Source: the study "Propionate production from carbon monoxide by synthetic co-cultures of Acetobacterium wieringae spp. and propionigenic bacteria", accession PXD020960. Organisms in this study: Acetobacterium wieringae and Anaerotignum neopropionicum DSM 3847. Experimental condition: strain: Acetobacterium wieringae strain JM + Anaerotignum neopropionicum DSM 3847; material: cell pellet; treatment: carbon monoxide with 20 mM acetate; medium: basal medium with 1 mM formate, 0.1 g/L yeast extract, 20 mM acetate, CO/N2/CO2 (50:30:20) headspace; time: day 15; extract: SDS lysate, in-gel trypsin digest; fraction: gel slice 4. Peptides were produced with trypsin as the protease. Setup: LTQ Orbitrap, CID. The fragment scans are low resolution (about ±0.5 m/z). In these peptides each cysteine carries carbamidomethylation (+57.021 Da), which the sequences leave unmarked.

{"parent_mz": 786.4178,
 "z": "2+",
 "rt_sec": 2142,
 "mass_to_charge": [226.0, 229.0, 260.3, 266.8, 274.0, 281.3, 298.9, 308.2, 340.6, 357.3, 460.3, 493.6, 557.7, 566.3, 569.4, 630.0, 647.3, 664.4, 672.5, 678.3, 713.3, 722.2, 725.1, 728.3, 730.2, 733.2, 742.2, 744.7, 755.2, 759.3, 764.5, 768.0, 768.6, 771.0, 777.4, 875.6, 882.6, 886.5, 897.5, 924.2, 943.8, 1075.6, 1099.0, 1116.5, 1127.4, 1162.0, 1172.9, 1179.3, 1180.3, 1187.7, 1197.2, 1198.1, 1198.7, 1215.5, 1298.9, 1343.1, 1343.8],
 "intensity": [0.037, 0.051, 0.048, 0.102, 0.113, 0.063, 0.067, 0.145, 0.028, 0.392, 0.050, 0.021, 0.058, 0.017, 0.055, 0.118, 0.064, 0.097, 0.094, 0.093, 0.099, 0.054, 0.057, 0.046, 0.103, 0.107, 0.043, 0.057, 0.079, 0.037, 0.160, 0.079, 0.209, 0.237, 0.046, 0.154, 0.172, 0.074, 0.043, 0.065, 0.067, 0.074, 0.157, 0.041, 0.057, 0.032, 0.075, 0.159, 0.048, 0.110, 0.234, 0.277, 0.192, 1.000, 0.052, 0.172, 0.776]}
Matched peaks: y2 at 229.0, b3 at 274.0, y3 at 357.3, y5 at 569.4, a7 at 647.3, b13++ at 672.5, y13++ at 678.3, b8-H2O at 728.3, b9 at 875.6, y8 at 897.5, b11 at 1116.5, a12 at 1187.7, b12-NH3 at 1198.7, b12 at 1215.5, y12 at 1298.9, b13 at 1343.8
Candidate peptides:
1) SEGSLNSAEQLVKPL (99%)
Modifications: none | Monoisotopic mass: 1570.8203 Da | Precursor error: +0.5 ppm | Intensity explained: 46% | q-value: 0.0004 | Protein: HTH-type transcriptional regulator Xre (xre_1, A0A1F2PNE2) | Location: 79-93 | Protein's organism: Acetobacterium wieringae | Neutral mass: 1570.821 Da | Termini: one end was not made by the enzyme | Order taken from the database: S1-E2, S4-S7, A8-E9, P14-L15